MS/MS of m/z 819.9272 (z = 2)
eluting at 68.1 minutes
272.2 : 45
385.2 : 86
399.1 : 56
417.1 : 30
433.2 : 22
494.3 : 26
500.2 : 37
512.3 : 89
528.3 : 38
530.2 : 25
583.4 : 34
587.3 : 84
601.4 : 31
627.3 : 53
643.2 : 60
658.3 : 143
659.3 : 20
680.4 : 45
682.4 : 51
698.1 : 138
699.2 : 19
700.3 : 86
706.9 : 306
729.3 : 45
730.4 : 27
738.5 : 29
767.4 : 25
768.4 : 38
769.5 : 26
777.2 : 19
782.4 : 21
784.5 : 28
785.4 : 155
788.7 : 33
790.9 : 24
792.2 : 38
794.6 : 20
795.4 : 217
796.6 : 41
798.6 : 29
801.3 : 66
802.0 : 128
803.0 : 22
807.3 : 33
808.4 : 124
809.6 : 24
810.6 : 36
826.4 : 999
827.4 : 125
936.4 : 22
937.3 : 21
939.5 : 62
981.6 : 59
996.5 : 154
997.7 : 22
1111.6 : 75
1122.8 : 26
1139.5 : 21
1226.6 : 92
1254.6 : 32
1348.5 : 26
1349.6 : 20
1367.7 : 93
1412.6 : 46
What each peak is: 272.2 = y2, 601.4 = y5, 658.3 = y6, 729.3 = y7, 826.4 = y8, 939.5 = y9, 996.5 = y10, 1226.6 = y12, 1412.6 = y13, 706.9 = y13(2+), 528.3 = b4, 643.2 = b5, 700.3 = b6, 981.6 = b9, 1139.5 = b11, 1254.6 = b12, 1367.7 = b13, 808.4 = y8-H2O, 698.1 = y13-H2O(2+), 682.4 = b6-H2O, 795.4 = b7-H2O, 785.4 = a7, 385.2 = y3 or a3, 659.3 = y6 isotope, 730.4 = y7 isotope, 809.6 = y8-H2O isotope, 827.4 = y8 isotope, 997.7 = y10 isotope
Likeliest peptide: LIWDDGLPAGTDLPR (confident)
Formula: C74H115N19O23
Monoisotopic mass: 1637.8413 Da
Share of listed intensity explained: 71%
Backbone bonds with an ion: 12 of 14
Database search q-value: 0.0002
Protein match: DUF1405 domain-containing protein (JK351_12930, A0A8T5D2L2)
Protein positions: 17-31
Species: Haloferax volcanii
Neutral mass: 1637.840 Da

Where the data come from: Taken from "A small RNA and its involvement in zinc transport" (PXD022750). The sample was sourced from Haloferax volcanii. Recorded for this sample: strain: H66; genotype: wild type; material: cells; extract: cytosolic fraction; medium: Hv-Ca medium with uracil; time: exponential phase (OD650 0.6-0.74). enzyme=trypsin. The measurements used LTQ Orbitrap Velos as the mass spectrometer and CID for fragmentation. Low-resolution MS/MS; allow 0.5 m/z on fragment masses.